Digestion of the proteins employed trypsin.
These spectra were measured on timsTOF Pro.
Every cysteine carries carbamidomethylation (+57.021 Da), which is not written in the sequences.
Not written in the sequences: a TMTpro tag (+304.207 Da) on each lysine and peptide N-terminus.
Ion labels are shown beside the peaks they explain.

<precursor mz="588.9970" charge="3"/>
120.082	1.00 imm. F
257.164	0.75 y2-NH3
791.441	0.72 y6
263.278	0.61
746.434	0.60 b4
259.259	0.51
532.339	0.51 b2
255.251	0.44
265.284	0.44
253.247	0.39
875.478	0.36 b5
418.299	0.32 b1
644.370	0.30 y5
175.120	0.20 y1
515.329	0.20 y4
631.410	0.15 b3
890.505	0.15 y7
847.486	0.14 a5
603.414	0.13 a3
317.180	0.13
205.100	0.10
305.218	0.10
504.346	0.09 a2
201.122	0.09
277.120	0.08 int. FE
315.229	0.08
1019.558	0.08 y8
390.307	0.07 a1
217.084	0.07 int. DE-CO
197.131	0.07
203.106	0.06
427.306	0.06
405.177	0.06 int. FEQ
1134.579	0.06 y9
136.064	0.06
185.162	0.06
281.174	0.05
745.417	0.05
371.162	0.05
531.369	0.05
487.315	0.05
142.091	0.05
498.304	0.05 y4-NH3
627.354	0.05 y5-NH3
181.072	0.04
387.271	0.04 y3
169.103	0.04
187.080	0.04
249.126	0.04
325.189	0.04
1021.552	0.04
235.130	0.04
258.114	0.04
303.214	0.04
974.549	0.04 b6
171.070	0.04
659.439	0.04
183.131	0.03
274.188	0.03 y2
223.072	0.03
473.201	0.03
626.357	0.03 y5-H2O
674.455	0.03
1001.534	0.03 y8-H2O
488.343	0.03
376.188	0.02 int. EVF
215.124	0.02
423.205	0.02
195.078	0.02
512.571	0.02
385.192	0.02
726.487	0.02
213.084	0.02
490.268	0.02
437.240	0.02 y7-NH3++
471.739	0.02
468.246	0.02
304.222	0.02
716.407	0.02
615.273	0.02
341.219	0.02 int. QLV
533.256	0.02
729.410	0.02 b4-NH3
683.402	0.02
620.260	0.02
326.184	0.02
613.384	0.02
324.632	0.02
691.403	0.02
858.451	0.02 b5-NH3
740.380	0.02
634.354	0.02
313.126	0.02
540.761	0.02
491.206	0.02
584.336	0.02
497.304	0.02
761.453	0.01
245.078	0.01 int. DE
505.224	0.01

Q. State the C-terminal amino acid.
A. That is arginine (R).

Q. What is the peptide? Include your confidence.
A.
#1 LNVDEVFEQLVR, 99%

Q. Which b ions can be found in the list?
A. b1, b2, b3, b4, b5 and b6.

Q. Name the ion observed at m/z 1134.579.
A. The ion y9 gives the peak at m/z 1134.579; it corresponds to the last 9 residues (DEVFEQLVR), charge 1+.

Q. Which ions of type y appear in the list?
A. y1, y2, y3, y4, y5, y6, y7, y8 and y9.